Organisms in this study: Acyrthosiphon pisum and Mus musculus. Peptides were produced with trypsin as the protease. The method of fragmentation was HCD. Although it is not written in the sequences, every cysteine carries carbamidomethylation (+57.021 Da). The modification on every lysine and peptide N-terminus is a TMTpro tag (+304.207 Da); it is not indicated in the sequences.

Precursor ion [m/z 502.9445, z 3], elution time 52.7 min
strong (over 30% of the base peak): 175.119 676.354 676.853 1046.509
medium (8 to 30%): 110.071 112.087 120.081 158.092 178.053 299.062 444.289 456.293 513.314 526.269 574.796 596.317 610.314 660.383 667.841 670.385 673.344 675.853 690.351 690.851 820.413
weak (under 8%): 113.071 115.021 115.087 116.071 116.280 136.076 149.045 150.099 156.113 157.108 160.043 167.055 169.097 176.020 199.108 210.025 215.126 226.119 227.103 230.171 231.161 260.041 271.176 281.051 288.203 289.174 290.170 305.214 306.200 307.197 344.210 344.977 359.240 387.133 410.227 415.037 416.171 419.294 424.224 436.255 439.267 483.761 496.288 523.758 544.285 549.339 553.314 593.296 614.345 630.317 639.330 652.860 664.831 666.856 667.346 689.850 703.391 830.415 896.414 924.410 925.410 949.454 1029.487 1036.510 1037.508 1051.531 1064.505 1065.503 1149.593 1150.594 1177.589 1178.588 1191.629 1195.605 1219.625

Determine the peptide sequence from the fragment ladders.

For the precursor at m/z 502.9445 in charge state 3+, the neutral mass is 1505.812 Da.

y series, read from the C-terminus, beginning at water plus a proton (19.018):
y1 175.119: +156.101 = R
y2 288.203: +113.084 = L/I
y3 359.240: +71.037 = A
y4 456.293: +97.053 = P
y5 513.314: +57.021 = G
y6 660.383: +147.069 = F
y7 820.413: +160.030 = C(+57.02)
y8 949.454: +129.041 = E
y9 1046.509: +97.055 = P
MH+ exceeds the last y ion by 460.31, corresponding to R with the terminal +304.21

b ions, from the N-terminus, starting at a proton (1.007):
b 1051.531: +1050.524 = an unresolved gap
b 1219.625: +168.094 = a gap that fits A + P (order open)
From the last b ion to the whole peptide (MH+ - H2O): 269.18 = a gap that fits L/I + R (order open)

Record: peptide RPECFGPALR, matched; mass 1505.810 Da, calculated. These steps cannot tell L from I.

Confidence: secure
Annotation:
y1 175.119
y2 288.203
y3 359.240
y4 456.293
y5 513.314
y6 660.383
y7 820.413
y8 949.454
y9 1046.509
y9(2+) 523.758
b1(2+) 231.161
b3(2+) 344.210
b4(2+) 424.224
b6 1051.531
b6(2+) 526.269
b7(2+) 574.796
b8 1219.625
b8(2+) 610.314
b9(2+) 666.856
y1-H2O 157.108
y1-NH3 158.092
y2-NH3 271.176
y4-NH3 439.267
y5-NH3 496.288
y9-NH3 1029.487
b3-NH3 670.385
b4-NH3 830.415
a8 1191.629
internal-GPA 226.119
internal-PEC 387.133
immonium R-NH3 112.087
immonium F 120.081
cleaved tag 305.214